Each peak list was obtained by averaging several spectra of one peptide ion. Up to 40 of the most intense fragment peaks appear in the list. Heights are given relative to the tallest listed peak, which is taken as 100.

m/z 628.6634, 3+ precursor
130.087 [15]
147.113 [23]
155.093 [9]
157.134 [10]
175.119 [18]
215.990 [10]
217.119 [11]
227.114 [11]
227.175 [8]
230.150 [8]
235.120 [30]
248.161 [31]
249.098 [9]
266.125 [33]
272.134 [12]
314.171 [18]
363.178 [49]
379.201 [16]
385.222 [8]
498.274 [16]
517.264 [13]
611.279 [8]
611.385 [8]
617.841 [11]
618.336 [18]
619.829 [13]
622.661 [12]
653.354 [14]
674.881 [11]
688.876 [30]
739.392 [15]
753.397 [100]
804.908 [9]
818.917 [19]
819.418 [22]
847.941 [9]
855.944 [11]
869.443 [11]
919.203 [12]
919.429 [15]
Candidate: IGRGRAPTGEPAAAAEMTK (strong)
Formula: C78H134N26O26S | Calculated mass: 1882.9683 Da | Cleavages seen: 7 of 18 | Source protein: 5-methyltetrahydropteroyltriglutamate--homocysteine methyltransferase (metE, P25665) | Order not fixed by the main ion series: I1-E10, P11-A13
Peak annotations:
130.087	y1-NH3
147.113	y1
230.150	y2-H2O
248.161	y2
379.201	y3
498.274	b10(2+)
617.841	b13(2+)
622.661	precursor-H2O(3+)
653.354	b14(2+)
688.876	b15(2+)
753.397	b16(2+)
818.917	b17(2+)
819.418	b17(2+) iso1
869.443	b18(2+)

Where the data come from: The sample under study is from Escherichia coli. Which fragmentation method? HCD.